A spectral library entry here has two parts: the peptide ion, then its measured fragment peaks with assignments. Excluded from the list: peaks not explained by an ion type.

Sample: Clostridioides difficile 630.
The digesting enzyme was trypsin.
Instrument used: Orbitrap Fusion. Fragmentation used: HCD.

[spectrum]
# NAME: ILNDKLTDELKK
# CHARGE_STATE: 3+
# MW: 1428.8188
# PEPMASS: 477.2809
147.112; 71 = y1
199.181; 100 = a2
227.174; 17 = b2
275.205; 32 = y2
346.122; 25 = internal-TDE
388.289; 19 = y3
459.207; 29 = internal-LTDE
471.257; 30 = internal-LNDK
517.334; 23 = y4
545.318; 21 = y9^2+
593.820; 25 = y10-NH3^2+
632.352; 25 = y5
658.876; 31 = y11^2+
733.410; 72 = y6
846.490; 82 = y7
974.595; 23 = y8
Match confidence: 99%

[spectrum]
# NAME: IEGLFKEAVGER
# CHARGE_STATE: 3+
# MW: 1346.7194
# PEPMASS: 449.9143
158.092; 6 = y1-NH3
169.060; 4 = internal-EG-H2O
171.113; 7 = internal-GL
175.119; 27 = y1
187.071; 20 = internal-EG
201.086; 3 = internal-EA
215.139; 40 = a2
240.135; 4 = internal-KE-H2O
243.134; 15 = b2
258.144; 2 = internal-KE
272.160; 2 = a3
276.170; 19 = internal-FK
282.145; 4 = b3-H2O
286.139; 3 = internal-VGE
287.135; 2 = y2-NH3
300.156; 20 = b3
318.180; 3 = internal-GLF
329.183; 2 = internal-KEA
344.157; 9 = y3-NH3
361.183; 29 = y3
386.202; 6 = y7-NH3^2+
387.200; 3 = internal-FKE-H2O
394.717; 11 = y7^2+
405.215; 4 = internal-FKE
443.224; 4 = y4-NH3
460.252; 23 = y4
468.251; 7 = y8^2+
514.267; 2 = y5-NH3
531.289; 60 = y5
553.305; 8 = y10^2+
608.818; 7 = y11-H2O^2+
617.827; 4 = y11^2+
642.319; 11 = y6-H2O
660.332; 100 = y6
771.402; 5 = y7-NH3
788.426; 55 = y7
935.495; 35 = y8
Match confidence: 99%

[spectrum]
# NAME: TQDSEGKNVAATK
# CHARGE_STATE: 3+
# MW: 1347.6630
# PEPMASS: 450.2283
147.113; 86 = y1
175.071; 25 = internal-DS-CO
186.124; 50 = internal-GK
199.071; 21 = internal-SE-H2O
203.066; 15 = internal-DS
212.102; 15 = b2-H2O
214.118; 22 = internal-NV
217.081; 12 = internal-SE
230.114; 46 = b2
230.151; 33 = y2-H2O
244.092; 14 = internal-QD
248.161; 100 = y2
274.102; 11 = internal-SEG
285.154; 21 = internal-NVA
319.197; 73 = y3
345.141; 16 = b3
356.193; 14 = internal-NVAA
372.224; 19 = y4-H2O
390.235; 87 = y4
394.734; 25 = y8^2+
489.303; 43 = y5
502.774; 18 = y10^2+
560.287; 25 = y11^2+
603.346; 68 = y6
615.310; 16 = y12-H2O^2+
615.806; 27 = y12-NH3^2+
788.468; 42 = y8
917.500; 12 = y9
Match confidence: 99%

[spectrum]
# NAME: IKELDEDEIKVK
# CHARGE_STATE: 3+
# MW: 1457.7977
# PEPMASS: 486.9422
147.113; 100 = y1
228.170; 22 = y2-H2O
242.186; 42 = b2
246.181; 79 = y2
299.699; 30 = y5-H2O^2+
340.150; 30 = internal-ELD-H2O
341.256; 20 = internal-IKV
356.268; 17 = y3-H2O
358.162; 25 = internal-ELD
360.104; 22 = internal-DED
371.231; 44 = b3
374.276; 93 = y3
421.734; 18 = y7-H2O^2+
489.145; 33 = internal-DEDE
598.398; 15 = y5-H2O
600.314; 24 = y10-H2O^2+
616.404; 37 = y5
673.366; 31 = y11^2+
731.441; 57 = y6
842.462; 19 = y7-H2O
843.424; 21 = b7
860.470; 32 = y7
972.461; 26 = b8
975.493; 71 = y8
1088.587; 26 = y9
1217.633; 22 = y10
Match confidence: 99%

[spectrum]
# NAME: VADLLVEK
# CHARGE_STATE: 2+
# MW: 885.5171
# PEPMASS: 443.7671
147.112; 49 = y1
171.113; 70 = b2
258.145; 57 = a3
276.155; 77 = y2
286.141; 29 = b3
300.155; 91 = internal-ADL
342.202; 100 = internal-DLL
375.224; 87 = y3
399.227; 10 = b4
413.237; 54 = internal-ADLL
441.274; 20 = internal-DLLV
488.307; 33 = y4
512.313; 16 = b5
601.396; 34 = y5
716.421; 64 = y6
787.456; 65 = y7
Match confidence: 99%